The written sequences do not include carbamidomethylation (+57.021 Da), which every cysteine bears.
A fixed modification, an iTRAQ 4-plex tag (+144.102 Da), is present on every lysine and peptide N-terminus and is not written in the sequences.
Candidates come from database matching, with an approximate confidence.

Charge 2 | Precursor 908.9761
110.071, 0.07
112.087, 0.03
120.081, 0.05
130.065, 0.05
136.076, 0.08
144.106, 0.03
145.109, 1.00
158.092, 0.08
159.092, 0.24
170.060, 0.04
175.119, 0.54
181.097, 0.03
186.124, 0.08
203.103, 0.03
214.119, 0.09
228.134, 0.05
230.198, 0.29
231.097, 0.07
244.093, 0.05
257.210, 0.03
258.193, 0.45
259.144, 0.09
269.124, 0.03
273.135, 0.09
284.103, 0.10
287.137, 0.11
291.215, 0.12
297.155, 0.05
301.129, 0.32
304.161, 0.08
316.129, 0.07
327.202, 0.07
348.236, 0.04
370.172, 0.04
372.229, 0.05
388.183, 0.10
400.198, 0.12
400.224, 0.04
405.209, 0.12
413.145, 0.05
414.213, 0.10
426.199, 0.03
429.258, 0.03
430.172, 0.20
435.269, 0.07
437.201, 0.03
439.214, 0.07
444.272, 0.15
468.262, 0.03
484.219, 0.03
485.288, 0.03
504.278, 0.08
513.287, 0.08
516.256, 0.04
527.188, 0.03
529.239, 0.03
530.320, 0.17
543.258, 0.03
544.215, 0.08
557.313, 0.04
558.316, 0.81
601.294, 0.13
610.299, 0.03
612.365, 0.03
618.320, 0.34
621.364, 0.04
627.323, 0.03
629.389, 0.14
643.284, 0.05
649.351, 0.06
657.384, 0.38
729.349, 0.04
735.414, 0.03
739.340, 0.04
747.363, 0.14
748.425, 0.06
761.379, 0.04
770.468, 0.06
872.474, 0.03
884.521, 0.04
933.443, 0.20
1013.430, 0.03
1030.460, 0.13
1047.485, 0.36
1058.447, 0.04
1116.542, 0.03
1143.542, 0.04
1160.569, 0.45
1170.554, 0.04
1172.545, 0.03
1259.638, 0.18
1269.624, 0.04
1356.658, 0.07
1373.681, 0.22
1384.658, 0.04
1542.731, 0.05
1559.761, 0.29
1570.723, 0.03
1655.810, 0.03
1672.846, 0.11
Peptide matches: {"IWNVINWENVTER": "firm, 99%"}
Matched intensity: 79%; Cleavages seen: 12 of 12; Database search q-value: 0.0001; Protein match: Superoxide dismutase [Mn], mitochondrial (Sod2, P09671); Location: 204-216; Observed mass: 1815.938 Da
Identified fragments:
175.119 y1+ +R
304.161 y2+ +E
405.209 y3+ +T
504.278 y4+ +V
618.320 y5+ +N
747.363 y6+ +E
933.443 y7+ +W
1047.485 y8+ +N
1160.569 y9+ +I
1259.638 y10+ +V
1373.681 y11+ +N
1559.761 y12+ +W
258.193 b1+ +I
444.272 b2+ +W
558.316 b3+ +N
657.384 b4+ +V
770.468 b5+ +I
158.092 y1-NH3+
287.137 y2-NH3+
388.183 y3-NH3+
601.294 y5-NH3+
729.349 y6-H2O+
1030.460 y8-NH3+
1143.542 y9-NH3+
1356.658 y11-NH3+
1542.731 y12-NH3+
230.198 a1+
530.320 a3+
629.389 a4+
186.124 NV-CO internal
203.103 TE-CO internal
214.119 NV internal
228.134 IN internal
231.097 TE internal
244.093 EN internal
273.135 WN-CO internal
301.129 WN internal
316.129 WE internal
327.202 NVI internal
400.198 WNV internal
414.213 INW internal
430.172 NWE internal
529.239 WENV internal
543.258 INWE internal
544.215 NWEN internal
112.087 immonium R-NH3
159.092 immonium W
145.109 cleaved tag

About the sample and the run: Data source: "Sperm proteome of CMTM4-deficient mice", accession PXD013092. Sample from Mus musculus. Sample details: material: sperm; itraq mix: Cmtm4 knockout and wild type. The protease here was trypsin. Source instrument: Q Exactive.